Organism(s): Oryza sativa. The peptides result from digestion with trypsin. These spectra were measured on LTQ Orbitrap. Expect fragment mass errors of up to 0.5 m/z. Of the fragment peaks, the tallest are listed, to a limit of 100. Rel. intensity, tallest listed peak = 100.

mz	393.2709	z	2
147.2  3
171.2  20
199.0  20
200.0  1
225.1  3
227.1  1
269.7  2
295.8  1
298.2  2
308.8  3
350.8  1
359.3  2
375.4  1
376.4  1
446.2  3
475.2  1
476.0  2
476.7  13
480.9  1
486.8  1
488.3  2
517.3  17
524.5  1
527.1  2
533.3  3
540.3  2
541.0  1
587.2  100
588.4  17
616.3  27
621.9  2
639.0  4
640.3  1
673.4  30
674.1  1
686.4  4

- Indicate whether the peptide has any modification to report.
  No modifications to list.

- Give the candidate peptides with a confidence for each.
  VVVELVK
Confidence: 98%

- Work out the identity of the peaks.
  [(147.2, "y1"), (488.3, "y4"), (587.2, "y5"), (686.4, "y6"), (199.0, "b2"), (540.3, "b5"), (171.2, "a2"), (588.4, "y5 M+1")]

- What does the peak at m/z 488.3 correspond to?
  The m/z 488.3 peak is y4, meaning the last 4 residues (ELVK), charge 1+.

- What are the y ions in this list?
  y1, y4, y5 and y6.

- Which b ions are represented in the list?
  b2 and b5.